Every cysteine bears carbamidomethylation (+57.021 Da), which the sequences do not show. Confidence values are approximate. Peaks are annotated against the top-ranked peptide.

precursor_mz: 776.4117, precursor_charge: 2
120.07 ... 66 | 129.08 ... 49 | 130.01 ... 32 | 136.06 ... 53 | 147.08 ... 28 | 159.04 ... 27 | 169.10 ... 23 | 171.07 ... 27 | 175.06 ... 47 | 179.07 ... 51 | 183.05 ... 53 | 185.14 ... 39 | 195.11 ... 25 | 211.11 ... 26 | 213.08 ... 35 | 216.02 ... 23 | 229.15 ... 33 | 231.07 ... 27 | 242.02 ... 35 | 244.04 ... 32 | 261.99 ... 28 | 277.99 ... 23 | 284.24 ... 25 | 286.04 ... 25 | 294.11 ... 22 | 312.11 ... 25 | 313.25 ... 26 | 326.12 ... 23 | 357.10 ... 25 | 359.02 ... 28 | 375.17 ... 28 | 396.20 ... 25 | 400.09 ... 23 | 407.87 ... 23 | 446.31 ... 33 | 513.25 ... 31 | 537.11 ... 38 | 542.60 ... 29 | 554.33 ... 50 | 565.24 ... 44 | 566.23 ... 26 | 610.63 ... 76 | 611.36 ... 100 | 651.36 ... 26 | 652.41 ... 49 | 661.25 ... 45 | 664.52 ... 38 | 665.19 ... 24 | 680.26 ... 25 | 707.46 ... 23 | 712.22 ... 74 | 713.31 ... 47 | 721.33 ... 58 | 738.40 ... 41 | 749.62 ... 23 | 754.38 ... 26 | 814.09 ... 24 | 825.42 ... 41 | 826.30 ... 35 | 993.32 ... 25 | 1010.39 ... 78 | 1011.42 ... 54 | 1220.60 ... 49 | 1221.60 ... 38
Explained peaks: 175.06 [y1], 565.24 [y5], 712.22 [y6], 825.42 [y7], 1010.39 [y9], 1220.60 [y11], 661.25 [y12++], 231.07 [b2], 213.08 [b2-H2O], 120.07 [Imm-F], 136.06 [Imm-Y], 1011.42 [y9 M+1], 1221.60 [y11 M+1]
Ranked matches:
1. ETTPLGQIFGGYLR [very high]
Formula: C71H110N18O21
Theoretical neutral mass: 1550.8093 Da
Error: -0.3 ppm
Share of listed intensity explained: 28%
Bond coverage: 7 of 13
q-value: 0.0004
Protein match: Ubiquitin carboxyl-terminal hydrolase 36 (scny, Q9VRP5)
Position in protein: 293-306
Neutral mass: 1550.809 Da
Order taken from the database: E1-T2, P4-L5, G6-Q7, G10-L13

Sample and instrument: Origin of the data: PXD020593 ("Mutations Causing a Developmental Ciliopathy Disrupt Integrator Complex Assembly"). Species in the dataset: Drosophila melanogaster and Homo sapiens. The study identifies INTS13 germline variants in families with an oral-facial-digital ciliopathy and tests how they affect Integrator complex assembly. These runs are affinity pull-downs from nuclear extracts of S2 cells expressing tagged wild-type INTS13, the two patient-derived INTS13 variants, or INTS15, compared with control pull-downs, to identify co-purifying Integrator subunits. Cleavage enzyme: trypsin. The instrument used was Orbitrap Fusion. Fragment m/z values are accurate only to about 0.5.